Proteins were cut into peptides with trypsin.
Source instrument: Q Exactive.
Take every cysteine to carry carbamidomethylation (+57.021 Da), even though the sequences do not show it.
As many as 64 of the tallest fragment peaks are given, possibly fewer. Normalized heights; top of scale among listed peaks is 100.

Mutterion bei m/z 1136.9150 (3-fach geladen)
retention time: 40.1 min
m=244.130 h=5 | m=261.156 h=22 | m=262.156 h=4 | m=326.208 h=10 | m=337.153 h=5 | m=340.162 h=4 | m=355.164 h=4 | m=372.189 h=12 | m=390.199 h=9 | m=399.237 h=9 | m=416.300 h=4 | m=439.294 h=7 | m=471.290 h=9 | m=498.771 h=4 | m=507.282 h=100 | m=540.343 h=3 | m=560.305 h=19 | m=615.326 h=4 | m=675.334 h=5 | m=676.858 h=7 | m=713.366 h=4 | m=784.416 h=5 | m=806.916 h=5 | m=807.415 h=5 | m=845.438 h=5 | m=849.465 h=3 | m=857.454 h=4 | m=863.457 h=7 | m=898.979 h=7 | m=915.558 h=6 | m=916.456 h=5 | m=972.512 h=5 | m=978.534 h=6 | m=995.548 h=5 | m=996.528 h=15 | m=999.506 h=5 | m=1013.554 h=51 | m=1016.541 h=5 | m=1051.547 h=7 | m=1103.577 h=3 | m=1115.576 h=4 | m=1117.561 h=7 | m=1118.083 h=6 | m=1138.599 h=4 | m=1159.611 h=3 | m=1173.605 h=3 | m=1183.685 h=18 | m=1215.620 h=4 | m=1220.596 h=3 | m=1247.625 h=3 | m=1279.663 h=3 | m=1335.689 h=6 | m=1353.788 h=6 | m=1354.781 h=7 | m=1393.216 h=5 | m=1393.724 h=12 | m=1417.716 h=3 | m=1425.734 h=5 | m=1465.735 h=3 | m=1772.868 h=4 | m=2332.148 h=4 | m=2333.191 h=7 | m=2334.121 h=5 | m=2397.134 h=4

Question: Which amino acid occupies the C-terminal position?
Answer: Residue: lysine (K).

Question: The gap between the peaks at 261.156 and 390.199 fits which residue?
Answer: A gap of 129.043 fits glutamate (E), residue mass 129.043.

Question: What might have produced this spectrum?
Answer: RIEVRFPDPGANPYLAFSAMLM[Oxidation]AGLDGIENK
Posterior probability: 90%
Close rivals: RIEVRFPDPGANPYLAFSAM[Oxidation]LMAGLDGIENK (prob. 5%)
Positional isomers that this scan does not fully resolve.

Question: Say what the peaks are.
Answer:
- 261.156: y2
- 390.199: y3
- 560.305: y5
- 675.334: y6
- 845.438: y8
- 399.237: b3
- 1013.554: b8
- 507.282: b8(2+)
- 676.858: b12(2+)
- 806.916: b14(2+)
- 863.457: b15(2+)
- 898.979: b16(2+)
- 972.512: b17(2+)
- 1051.547: b19(2+)
- 1173.605: b21(2+)
- 244.130: y2-NH3
- 372.189: y3-H2O
- 999.506: y10-CH4SO
- 995.548: b8-H2O
- 996.528: b8-NH3
- 498.771: b8-NH3(2+)
- 1335.689: b12-NH3
- 1115.576: parent-CH4SO(3+)
- 340.162: int. PGAN
- 807.415: b14(2+) M+1

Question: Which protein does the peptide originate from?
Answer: Glutamine synthetase (glnA, A0A0K2G9R8), residues 355 to 385.

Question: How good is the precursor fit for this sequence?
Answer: Theoretical m/z 1136.9075; mass error +6.6 ppm.

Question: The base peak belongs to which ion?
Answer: That's b8(2+) at m/z 507.282, in other words the first 8 residues (RIEVRFPD), charge 2+.